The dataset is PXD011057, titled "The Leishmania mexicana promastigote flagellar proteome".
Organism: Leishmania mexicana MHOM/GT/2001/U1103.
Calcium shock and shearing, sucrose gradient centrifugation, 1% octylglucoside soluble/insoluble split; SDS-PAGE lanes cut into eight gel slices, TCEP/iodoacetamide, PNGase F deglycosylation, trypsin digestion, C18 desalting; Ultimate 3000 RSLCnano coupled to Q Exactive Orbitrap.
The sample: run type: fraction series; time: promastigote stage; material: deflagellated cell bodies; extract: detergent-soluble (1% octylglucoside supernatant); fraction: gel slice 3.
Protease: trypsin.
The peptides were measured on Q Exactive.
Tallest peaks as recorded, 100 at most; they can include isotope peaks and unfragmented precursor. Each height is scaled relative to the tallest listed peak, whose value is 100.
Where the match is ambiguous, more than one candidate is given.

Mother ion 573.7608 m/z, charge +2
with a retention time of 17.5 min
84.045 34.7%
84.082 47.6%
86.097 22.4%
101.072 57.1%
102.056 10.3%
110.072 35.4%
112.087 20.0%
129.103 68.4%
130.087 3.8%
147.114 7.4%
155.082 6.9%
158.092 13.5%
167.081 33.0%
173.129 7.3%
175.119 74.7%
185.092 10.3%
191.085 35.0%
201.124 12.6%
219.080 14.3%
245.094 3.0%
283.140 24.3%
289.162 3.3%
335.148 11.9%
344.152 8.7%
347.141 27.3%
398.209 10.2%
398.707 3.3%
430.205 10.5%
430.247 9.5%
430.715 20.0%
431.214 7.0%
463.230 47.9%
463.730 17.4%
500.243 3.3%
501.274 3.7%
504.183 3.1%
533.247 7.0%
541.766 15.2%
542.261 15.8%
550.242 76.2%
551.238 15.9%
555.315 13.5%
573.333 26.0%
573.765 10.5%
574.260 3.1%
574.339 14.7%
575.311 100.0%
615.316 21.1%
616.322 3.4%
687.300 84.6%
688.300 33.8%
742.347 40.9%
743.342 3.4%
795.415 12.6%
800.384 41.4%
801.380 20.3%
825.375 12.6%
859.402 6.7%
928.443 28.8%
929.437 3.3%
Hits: {"M[+15.9949]AQLHSQC[+57.0215]R": 0.99}
Mods: oxidation on M1 and carbamidomethylation on C8
Chemical formula: C44H75N17O15S2
Mass error: +0.0 ppm
Bonds covered: 7 of 8
Source protein: CS domain-containing protein (LMXM_28_2170, E9B038)
Protein positions: 242-250
Measured neutral mass: 1145.507 Da
Matched peaks: 175.119 y1, 335.148 y2, 550.242 y4, 687.300 y5, 344.152 y5++, 800.384 y6, 928.443 y7, 500.243 y8++, 219.080 b2, 347.141 b3, 158.092 y1-NH3, 155.082 b2-CH4SO, 283.140 b3-CH4SO, 191.085 a2, 573.765 p++, 84.045 Imm-Q-NH3, 86.097 Imm-L/I, 101.072 Imm-Q, 110.072 Imm-H, 112.087 Imm-R-NH3, 688.300 y5 13C